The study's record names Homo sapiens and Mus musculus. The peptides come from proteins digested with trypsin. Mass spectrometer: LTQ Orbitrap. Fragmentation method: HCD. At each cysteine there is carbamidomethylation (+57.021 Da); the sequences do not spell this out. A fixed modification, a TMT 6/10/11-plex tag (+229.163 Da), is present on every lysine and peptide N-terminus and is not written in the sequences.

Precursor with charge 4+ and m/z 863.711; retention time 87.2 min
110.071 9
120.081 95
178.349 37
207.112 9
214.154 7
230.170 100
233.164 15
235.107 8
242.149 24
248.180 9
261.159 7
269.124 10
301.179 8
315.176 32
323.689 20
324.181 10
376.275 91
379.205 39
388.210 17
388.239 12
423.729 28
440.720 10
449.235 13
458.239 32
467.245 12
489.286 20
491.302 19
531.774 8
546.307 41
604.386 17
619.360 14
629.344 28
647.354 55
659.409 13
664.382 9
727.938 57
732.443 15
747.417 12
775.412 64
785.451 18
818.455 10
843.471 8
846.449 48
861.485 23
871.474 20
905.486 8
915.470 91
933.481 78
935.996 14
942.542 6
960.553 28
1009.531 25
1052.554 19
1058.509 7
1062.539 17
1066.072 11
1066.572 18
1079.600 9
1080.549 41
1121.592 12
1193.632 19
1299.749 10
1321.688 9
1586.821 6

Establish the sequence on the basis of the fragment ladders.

The precursor m/z of 863.711 at charge 4+ translates to a neutral mass of 3450.815 Da.

From a start of water plus a proton (19.018), the y ions read from the C-terminal end:
y1 376.275: +357.257 = K(+229.16)
y2 491.302: +115.027 = D
y3 604.386: +113.084 = L/I
y4 732.443: +128.057 = Q
y5 861.485: +129.042 = E
y6 960.553: +99.068 = V
From the final y ion to the full peptide (MH+): 2491.27 = residues left unassigned

b fragments, read from the N-terminus, starting with one proton (1.007):
b2 388.239: +387.232 = tentatively A + S, or G + T, after taking off the terminal +229.16, order unknown
b3 489.286: +101.047 = T
b4 546.307: +57.021 = G
b5 647.354: +101.047 = T
b6 775.412: +128.058 = Q
b7 846.449: +71.037 = A
b8 933.481: +87.032 = S
b9 1080.549: +147.068 = F
b10 1193.632: +113.083 = L/I
b11 1321.688: +128.056 = Q

From b 1321.688, y 960.553 and the neutral mass: 1170.59 = residues left unassigned

Partial sequence: [387.232]TGTQASFLQ[1170.59]VEQLDK. Mass does not tell L from I, so L stands for either.

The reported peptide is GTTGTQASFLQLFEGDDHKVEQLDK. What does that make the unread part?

387.232 = [TMT6plex]-GT (calculated 387.232)
1170.59 = LFEGDDHK[TMT6plex] (calculated 1170.587)
Total: 3450.824 Da calculated, 3450.815 Da from the precursor.

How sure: high, 99%
Explained peaks: 230.170 = cleaved tag; 120.081 = imm. F; 376.275 = y1; 915.470 = b8-H2O; 933.481 = b8; 775.412 = b6; 727.938 = y8²⁺; 647.354 = b5; 846.449 = b7; 1080.549 = b9; 546.307 = b4; 629.344 = b5-H2O; 960.553 = y6; 1009.531 = y13²⁺; 242.149 = internal-LQ; 861.485 = y5; 489.286 = b3; 871.474 = y11²⁺; 1193.632 = b10; 491.302 = y2; 1052.554 = a9; 1066.572 = y14²⁺ 13C; 785.451 = y9²⁺; 1062.539 = b9-H2O; 604.386 = y3; 233.164 = internal-FL-CO; 732.443 = y4; 935.996 = y12²⁺; 619.360 = a5; 659.409 = y7²⁺; 747.417 = a6; 1121.592 = y15-NH3²⁺; 388.239 = b2; 1066.072 = y14²⁺; 818.455 = a7; 110.071 = imm. H; 207.112 = internal-SF-CO; 1321.688 = b11; 235.107 = internal-SF; 843.471 = y5-H2O; 905.486 = a8; 261.159 = internal-FL; 214.154 = internal-LQ-CO; 942.542 = y6-H2O